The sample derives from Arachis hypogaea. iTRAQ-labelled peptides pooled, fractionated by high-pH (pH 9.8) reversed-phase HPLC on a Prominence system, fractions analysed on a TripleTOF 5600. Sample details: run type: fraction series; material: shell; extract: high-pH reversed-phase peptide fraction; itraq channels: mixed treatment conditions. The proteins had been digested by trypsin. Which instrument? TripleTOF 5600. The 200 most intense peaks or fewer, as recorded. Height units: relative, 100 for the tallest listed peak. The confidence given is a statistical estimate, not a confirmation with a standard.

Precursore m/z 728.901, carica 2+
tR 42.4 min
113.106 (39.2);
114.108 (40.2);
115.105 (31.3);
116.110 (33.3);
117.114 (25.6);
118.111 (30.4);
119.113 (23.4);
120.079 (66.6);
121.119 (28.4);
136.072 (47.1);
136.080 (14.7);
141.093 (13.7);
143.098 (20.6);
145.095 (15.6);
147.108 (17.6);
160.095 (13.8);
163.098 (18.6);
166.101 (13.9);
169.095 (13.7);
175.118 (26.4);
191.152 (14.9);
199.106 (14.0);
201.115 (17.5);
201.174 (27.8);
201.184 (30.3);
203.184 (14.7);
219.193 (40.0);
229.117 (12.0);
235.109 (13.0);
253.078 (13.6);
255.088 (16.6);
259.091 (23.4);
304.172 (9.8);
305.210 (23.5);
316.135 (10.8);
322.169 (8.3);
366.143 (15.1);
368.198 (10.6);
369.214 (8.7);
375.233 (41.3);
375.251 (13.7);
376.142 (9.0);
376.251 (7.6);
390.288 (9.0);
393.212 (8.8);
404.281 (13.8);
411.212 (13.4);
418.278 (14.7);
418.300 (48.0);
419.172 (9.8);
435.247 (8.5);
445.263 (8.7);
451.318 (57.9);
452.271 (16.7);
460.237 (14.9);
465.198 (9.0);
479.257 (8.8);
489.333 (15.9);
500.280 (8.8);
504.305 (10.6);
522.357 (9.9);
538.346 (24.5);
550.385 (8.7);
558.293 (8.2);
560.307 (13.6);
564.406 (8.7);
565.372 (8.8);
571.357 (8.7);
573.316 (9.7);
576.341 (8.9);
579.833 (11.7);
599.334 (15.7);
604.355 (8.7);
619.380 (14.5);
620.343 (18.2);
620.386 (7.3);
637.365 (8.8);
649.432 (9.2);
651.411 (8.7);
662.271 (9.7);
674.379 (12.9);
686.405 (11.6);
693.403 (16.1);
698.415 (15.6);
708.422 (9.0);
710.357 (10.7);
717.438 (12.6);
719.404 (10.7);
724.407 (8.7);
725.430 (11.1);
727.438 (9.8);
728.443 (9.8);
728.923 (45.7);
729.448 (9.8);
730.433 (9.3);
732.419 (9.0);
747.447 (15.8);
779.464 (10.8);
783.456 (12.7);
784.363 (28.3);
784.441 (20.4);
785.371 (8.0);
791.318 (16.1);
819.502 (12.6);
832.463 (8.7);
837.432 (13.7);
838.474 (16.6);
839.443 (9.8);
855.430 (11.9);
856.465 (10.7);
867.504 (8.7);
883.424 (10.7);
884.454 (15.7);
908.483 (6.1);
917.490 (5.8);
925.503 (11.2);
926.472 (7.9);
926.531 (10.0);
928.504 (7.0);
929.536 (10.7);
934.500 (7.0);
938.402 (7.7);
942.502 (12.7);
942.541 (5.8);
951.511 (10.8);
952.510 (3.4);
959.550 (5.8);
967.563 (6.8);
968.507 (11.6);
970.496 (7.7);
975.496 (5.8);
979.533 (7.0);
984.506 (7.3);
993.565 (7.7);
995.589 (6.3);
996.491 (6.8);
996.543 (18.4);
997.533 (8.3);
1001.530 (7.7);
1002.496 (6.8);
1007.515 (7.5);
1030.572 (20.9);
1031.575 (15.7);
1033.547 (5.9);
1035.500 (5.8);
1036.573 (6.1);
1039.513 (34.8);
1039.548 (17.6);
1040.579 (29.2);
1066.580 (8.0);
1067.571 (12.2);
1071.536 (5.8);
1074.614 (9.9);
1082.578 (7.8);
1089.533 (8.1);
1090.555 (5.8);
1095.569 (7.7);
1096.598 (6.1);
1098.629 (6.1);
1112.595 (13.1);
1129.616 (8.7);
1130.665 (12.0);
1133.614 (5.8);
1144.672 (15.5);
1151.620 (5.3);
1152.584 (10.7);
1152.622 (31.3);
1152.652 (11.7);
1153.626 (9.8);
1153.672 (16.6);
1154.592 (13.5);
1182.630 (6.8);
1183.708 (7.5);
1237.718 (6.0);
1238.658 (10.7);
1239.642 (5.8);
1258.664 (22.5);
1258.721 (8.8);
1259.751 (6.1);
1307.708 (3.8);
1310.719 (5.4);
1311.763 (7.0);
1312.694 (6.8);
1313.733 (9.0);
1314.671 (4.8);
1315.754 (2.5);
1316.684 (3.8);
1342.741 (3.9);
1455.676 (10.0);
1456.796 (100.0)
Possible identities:
* [iTRAQ8plex]-IAMYAIDSLR, fairly high, 90%
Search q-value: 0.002
Assignments:
| m/z | ion |
|---|---|
| 175.118 | y1 |
| 375.233 | y3 |
| 674.379 | y6 |
| 837.432 | y7 |
| 1039.513 | y9 |
| 418.300 | b1 |
| 489.333 | b2 |
| 967.563 | b6 |
| 1082.578 | b7 |
| 1151.620 | b8-H2O |
| 1456.796 | p |
| 136.072 | imm Y |
| 305.210 | intact tag |
| 113.106 | tag reporter |
| 114.108 | tag reporter |
| 115.105 | tag reporter |
| 116.110 | tag reporter |
| 117.114 | tag reporter |
| 118.111 | tag reporter |
| 119.113 | tag reporter |
| 121.119 | tag reporter |